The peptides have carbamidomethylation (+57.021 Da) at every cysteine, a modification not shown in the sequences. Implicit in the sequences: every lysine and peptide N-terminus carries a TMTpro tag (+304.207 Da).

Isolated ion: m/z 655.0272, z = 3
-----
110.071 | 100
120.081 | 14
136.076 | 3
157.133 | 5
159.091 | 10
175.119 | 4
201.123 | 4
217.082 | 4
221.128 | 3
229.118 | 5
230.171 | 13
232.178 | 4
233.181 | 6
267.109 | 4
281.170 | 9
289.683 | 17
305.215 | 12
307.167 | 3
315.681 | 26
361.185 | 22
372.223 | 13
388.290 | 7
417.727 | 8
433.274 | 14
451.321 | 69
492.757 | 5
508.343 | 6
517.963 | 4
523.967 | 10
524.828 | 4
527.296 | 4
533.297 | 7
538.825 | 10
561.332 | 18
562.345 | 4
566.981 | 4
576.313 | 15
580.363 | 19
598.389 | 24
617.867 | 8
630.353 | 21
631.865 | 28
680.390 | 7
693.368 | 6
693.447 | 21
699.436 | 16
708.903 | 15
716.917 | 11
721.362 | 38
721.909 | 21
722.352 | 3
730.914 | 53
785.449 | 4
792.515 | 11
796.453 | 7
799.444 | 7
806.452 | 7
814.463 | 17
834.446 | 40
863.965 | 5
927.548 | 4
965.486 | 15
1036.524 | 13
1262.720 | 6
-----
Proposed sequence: QQCLMALDTFK - secure
Monoisotopic mass: 1962.0564 Da
Intensity explained: 35%
Protein: CCAAT/enhancer-binding protein zeta (CEBPZ, Q03701)
Protein's organism: Homo sapiens
Neutral mass: 1962.060 Da
Ions assigned: 120.081 = imm(F) | 305.215 = tag ion | 433.274 = b1 | 451.321 = y1 | 561.332 = b2 | 598.389 = y2 | 693.368 = a3 | 699.436 = y3 | 721.362 = b3 | 796.453 = y4-H2O | 806.452 = a4 | 814.463 = y4 | 834.446 = b4 | 927.548 = y5 | 965.486 = b5 | 1036.524 = b6

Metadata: Material from Homo sapiens was analysed. Recorded for this sample: material: cells. Digestion of the proteins employed trypsin. The fragmentation method was HCD.